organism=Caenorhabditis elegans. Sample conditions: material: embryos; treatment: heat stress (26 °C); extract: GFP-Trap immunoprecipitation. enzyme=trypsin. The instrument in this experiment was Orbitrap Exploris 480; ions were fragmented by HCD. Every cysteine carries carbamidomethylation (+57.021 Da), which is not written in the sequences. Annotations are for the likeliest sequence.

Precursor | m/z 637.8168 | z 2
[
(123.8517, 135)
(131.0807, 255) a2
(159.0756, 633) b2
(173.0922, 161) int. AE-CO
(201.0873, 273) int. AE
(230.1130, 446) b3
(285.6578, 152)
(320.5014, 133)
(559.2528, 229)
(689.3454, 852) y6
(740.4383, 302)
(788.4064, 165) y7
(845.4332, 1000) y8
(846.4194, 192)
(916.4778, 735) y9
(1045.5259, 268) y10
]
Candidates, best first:
1. SAAEAGVGEDQIK (confidence 0.99)
Mods: none
Theoretical neutral mass: 1273.6150 Da
Mass error: +3.2 ppm
Intensity explained: 81%
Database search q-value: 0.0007
Source protein: Spectrin alpha chain (spc-1, Q21408)
Order not fixed by the main ion series: S1-A2, G8-K13